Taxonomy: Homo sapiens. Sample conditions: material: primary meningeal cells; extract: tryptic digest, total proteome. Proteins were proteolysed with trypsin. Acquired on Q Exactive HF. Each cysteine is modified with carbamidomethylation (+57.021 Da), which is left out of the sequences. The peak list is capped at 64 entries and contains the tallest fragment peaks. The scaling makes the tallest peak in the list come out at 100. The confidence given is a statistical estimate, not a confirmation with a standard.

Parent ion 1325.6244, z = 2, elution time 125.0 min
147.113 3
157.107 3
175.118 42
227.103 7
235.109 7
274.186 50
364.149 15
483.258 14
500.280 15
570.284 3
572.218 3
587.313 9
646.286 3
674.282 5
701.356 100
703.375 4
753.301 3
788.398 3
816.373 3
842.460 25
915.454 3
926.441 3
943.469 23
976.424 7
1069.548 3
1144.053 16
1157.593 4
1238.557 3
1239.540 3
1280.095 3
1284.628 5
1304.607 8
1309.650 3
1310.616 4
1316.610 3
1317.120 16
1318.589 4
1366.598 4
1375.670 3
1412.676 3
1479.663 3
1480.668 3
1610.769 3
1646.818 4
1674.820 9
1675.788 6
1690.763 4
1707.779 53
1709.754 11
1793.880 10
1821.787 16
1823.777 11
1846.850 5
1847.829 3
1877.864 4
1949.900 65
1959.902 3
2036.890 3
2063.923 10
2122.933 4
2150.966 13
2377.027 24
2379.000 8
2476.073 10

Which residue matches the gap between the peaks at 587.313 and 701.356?
They sit 114.043 apart, and that matches asparagine (N) (residue mass 114.043).

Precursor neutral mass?
2649.234 Da; that is (m/z − 1.00728) times 2.

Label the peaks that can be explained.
[(175.118, "y1 +R"), (274.186, "y2 +V"), (500.280, "y4 +PE"), (587.313, "y5 +S"), (701.356, "y6 +N"), (816.373, "y7 +D"), (976.424, "y8 +C"), (1238.557, "y10 +YV"), (1366.598, "y11 +Q"), (1479.663, "y12 +L"), (1707.779, "y14 +PM"), (1144.053, "y18 2+"), (235.109, "b2 +YA"), (364.149, "b3 +E"), (674.282, "b5 +YF"), (943.469, "b7 +LR"), (1284.628, "b10 +PML"), (1412.676, "b11 +Q"), (788.398, "b12 2+ +Y"), (1674.820, "b13 +V"), (1949.900, "b15 +CD"), (2063.923, "b16 +N"), (2150.966, "b17 +S"), (2377.027, "b19 +PE"), (157.107, "y1-H2O"), (483.258, "y4-NH3"), (570.284, "y5-NH3"), (1690.763, "y14-NH3"), (1846.850, "y15-NH3"), (1959.902, "y16-NH3"), (926.441, "b7-NH3"), (646.286, "a5"), (1316.610, "prec-H2O 2+"), (1317.120, "prec-NH3 2+"), (227.103, "int(PE)"), (1480.668, "y12 isotope")]

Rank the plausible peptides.
1) YAEYFLRPMLQYVCDNSPEVR | almost certain

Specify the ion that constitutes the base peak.
The annotation at m/z 701.356 is y6, which stands for the last 6 residues (NSPEVR), charge 1+.

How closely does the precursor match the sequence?
The deviation from the calculated m/z of 1325.6251 is -0.5 ppm.

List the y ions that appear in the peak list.
y1, y2, y4, y5, y6, y7, y8, y10, y11, y12, y14 and y18.

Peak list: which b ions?
b2, b3, b5, b7, b10, b11, b12, b13, b15, b16, b17 and b19.